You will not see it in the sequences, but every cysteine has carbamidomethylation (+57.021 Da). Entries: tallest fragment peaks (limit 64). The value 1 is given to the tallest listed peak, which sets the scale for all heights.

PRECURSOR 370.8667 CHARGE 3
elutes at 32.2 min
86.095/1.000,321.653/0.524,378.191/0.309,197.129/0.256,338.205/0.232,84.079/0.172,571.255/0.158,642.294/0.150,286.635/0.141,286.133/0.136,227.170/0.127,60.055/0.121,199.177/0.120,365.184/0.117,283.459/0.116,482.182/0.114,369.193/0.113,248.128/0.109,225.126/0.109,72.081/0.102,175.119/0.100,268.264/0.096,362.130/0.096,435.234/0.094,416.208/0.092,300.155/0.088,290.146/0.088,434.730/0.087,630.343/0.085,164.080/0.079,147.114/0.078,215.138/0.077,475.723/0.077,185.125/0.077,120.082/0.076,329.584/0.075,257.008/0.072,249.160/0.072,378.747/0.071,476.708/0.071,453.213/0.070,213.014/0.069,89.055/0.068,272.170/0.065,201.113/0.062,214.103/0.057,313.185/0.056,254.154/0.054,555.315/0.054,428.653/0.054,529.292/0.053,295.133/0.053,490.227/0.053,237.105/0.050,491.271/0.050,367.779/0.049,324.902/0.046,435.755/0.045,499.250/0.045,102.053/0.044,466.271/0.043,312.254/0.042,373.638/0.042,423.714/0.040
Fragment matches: 175.119 = y1 +R | 290.146 = y2 +D | 214.103 = y3^2 +H | 571.255 = y5 +SG | 286.133 = y5^2 | 642.294 = y6 +A | 321.653 = y6^2 | 378.191 = y7^2 +L | 434.730 = y8^2 +L | 491.271 = y9^2 +L | 369.193 = y7-H2O^2 | 225.126 = b2-H2O | 338.205 = b3-H2O | 215.138 = a2 | 86.095 = imm. L/I | 435.234 = y8^2+i
Proposed peptides: {"ELLLASGHDR": 0.99}
Mods: none | Monoisotopic mass: 1109.5829 Da | Matched intensity: 46% | Bonds covered: 8 of 9 | Order not fixed by the main ion series: S6-G7

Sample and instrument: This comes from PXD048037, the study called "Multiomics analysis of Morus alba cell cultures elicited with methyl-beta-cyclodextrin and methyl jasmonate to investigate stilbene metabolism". The sample was taken from Morus alba. The sample: material: suspension culture cells; extract: total protein, phenol extraction, tryptic digest. The protease here was trypsin. Mass spectrometer 6550 iFunnel Q-TOF LC/MS, fragmentation CID.